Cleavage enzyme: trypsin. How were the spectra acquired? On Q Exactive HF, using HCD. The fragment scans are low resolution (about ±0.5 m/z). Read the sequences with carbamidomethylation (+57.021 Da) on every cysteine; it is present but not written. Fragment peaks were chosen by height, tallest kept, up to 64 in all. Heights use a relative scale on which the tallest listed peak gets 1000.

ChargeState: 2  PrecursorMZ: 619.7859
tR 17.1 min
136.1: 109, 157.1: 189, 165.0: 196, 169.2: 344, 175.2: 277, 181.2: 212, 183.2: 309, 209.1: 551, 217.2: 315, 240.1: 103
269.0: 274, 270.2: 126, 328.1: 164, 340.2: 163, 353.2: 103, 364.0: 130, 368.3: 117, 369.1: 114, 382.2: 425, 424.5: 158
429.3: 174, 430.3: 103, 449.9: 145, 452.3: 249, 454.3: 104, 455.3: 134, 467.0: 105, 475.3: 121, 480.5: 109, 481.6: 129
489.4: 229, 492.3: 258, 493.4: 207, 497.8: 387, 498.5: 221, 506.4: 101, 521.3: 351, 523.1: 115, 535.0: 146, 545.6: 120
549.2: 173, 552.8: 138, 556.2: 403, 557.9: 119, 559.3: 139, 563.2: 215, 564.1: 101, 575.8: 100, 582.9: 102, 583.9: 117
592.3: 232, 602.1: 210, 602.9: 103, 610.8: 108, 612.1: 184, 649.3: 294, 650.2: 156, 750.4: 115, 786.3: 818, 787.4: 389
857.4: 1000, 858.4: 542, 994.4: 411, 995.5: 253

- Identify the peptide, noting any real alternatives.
  IMHAHCWQR
Match probability: 0.99

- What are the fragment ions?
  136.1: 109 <?>, 157.1: 189 <y1-18>, 165.0: 196 <?>, 169.2: 344 <?>, 175.2: 277 <y1>, 181.2: 212 <?>, 183.2: 309 <?>, 209.1: 551 <?>, 217.2: 315 <a2>, 240.1: 103 <?>
269.0: 274 <?>, 270.2: 126 <?>, 328.1: 164 <?>, 340.2: 163 <?>, 353.2: 103 <?>, 364.0: 130 <?>, 368.3: 117 <?>, 369.1: 114 <?>, 382.2: 425 <b3>, 424.5: 158 <?>
429.3: 174 <y6(2+)>, 430.3: 103 <?>, 449.9: 145 <?>, 452.3: 249 <?>, 454.3: 104 <?>, 455.3: 134 <?>, 467.0: 105 <?>, 475.3: 121 <?>, 480.5: 109 <?>, 481.6: 129 <?>
489.4: 229 <y3>, 492.3: 258 <?>, 493.4: 207 <?>, 497.8: 387 <y7(2+)>, 498.5: 221 <?>, 506.4: 101 <?>, 521.3: 351 <?>, 523.1: 115 <?>, 535.0: 146 <?>, 545.6: 120 <?>
549.2: 173 <?>, 552.8: 138 <?>, 556.2: 403 <?>, 557.9: 119 <?>, 559.3: 139 <?>, 563.2: 215 <y8(2+)>, 564.1: 101 <?>, 575.8: 100 <?>, 582.9: 102 <?>, 583.9: 117 <?>
592.3: 232 <?>, 602.1: 210 <?>, 602.9: 103 <?>, 610.8: 108 <p-18(2+)>, 612.1: 184 <?>, 649.3: 294 <y4>, 650.2: 156 <y4 13C>, 750.4: 115 <b6>, 786.3: 818 <y5>, 787.4: 389 <y5 13C>
857.4: 1000 <y6>, 858.4: 542 <y6 13C>, 994.4: 411 <y7>, 995.5: 253 <y7 13C>

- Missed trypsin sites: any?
  Zero missed sites.

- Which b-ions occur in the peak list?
  b3 and b6.

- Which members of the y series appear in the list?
  y1, y3, y4, y5, y6, y7 and y8.